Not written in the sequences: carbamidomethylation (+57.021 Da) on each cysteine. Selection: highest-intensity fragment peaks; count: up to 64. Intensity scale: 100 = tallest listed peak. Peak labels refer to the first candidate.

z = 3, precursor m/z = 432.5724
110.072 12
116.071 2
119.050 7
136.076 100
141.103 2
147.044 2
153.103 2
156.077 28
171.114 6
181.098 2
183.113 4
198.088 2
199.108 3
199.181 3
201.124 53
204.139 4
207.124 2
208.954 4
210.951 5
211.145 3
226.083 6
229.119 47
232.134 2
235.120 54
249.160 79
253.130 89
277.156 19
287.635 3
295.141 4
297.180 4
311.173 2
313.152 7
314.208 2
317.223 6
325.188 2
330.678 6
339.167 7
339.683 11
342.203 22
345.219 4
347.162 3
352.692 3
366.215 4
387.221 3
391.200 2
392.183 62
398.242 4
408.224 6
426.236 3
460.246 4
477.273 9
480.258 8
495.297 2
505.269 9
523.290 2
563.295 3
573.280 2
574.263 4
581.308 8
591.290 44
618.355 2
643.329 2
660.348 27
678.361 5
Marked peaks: 156.077 (y1), 253.130 (y2), 366.215 (y3), 480.258 (y4), 581.308 (y5), 678.361 (y6), 339.683 (y6++), 277.156 (b2), 392.183 (b3), 505.269 (b4), 618.355 (b5), 235.120 (y2-H2O), 563.295 (y5-H2O), 660.348 (y6-H2O), 330.678 (y6-H2O++), 387.221 (y7-H2O++), 249.160 (a2), 477.273 (a4), 171.114 (int PT-CO), 181.098 (int PT-H2O), 199.108 (int PT), 201.124 (int ID-CO), 211.145 (int LP), 229.119 (int ID), 295.141 (int PTN-H2O), 313.152 (int PTN), 325.188 (int NLP), 342.203 (int IDL), 426.236 (int LPTN), 523.290 (int PTNLP), 110.072 (immonium H), 136.076 (immonium Y)
ID: YIDLLPTNLPH, 0.99
PTMs: none | Elemental formula: C61H94N14O17 | Error: +2.5 ppm | Bonds covered: 9 of 10 | Protein match: Cytochrome P450 2C18 (CYP2C18, P33260) | Protein positions: 358-368 | Precursor neutral mass: 1294.695 Da

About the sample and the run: Taxon: Homo sapiens. For these spectra the fragmentation method was HCD.